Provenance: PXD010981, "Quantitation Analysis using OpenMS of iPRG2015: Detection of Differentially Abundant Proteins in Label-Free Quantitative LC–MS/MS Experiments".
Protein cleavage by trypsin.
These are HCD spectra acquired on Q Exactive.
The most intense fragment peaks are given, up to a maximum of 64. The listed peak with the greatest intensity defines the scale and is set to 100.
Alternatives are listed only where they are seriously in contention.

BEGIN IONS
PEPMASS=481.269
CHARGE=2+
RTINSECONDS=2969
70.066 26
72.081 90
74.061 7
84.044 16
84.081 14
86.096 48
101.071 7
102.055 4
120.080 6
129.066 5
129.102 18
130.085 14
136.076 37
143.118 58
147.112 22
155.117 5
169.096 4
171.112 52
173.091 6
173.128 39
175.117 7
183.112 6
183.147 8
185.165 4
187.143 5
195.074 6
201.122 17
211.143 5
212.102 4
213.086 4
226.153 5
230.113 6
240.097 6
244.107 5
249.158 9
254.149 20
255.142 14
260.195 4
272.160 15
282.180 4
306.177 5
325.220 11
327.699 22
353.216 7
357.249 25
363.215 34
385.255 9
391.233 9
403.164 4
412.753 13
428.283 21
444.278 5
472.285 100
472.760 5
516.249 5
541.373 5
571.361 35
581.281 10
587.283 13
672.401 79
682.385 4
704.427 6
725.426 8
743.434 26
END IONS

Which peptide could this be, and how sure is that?
1. QEYIAPIK	99%

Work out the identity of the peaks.
147.112 → y1
260.195 → y2
357.249 → y3
428.283 → y4
541.373 → y5
704.427 → y6
129.102 → y1-18
130.085 → y1-17
240.097 → b2-18
403.164 → b3-18
516.249 → b4-18
587.283 → b5-18
101.071 → a1
230.113 → a2
472.760 → p-17^2
282.180 → internal IAP
70.066 → imm(P)
84.044 → imm(E-18)
84.081 → imm(K-17)
86.096 → imm(L/I)
102.055 → imm(E)
136.076 → imm(Y)

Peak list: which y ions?
y1, y2, y3, y4, y5 and y6.

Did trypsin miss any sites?
No, none.